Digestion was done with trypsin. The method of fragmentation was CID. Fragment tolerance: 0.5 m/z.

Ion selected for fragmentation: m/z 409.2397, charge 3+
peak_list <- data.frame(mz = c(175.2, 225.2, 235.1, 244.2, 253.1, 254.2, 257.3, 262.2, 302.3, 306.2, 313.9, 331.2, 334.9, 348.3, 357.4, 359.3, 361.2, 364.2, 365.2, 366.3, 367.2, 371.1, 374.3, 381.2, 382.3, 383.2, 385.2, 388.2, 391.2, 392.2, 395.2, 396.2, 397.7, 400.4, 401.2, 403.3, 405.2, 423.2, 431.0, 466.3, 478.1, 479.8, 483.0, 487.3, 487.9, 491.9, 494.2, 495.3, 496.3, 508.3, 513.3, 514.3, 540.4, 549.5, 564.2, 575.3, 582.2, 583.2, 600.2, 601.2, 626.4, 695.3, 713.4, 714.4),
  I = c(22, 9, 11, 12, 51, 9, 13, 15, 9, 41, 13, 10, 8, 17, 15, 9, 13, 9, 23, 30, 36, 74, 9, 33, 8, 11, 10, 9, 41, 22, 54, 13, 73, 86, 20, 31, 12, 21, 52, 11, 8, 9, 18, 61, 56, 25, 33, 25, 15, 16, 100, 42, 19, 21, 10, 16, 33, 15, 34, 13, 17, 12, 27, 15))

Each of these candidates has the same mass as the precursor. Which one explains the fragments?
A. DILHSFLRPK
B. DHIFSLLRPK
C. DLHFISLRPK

It is B, DHIFSLLRPK. Ion matches (b and y): 10 for A, 15 for B and 13 for C.

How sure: 0.99
Peak identities:
* 225.2 = a2
* 235.1 = b2-H2O
* 244.2 = y2
* 253.1 = b2
* 257.3 = b4^2+ or y4^2+
* 313.9 = y5^2+
* 357.4 = y6^2+ or b6^2+
* 366.3 = b3
* 371.1 = y9^3+
* 400.4 = y3
* 401.2 = y3 isotope
* 403.3 = precursor-H2O^3+
* 431.0 = y7^2+
* 487.3 = y8^2+
* 491.9 = b8^2+
* 513.3 = y4 or b4
* 540.4 = b9^2+
* 600.2 = b5
* 601.2 = b5 isotope
* 626.4 = y5
* 713.4 = b6 or y6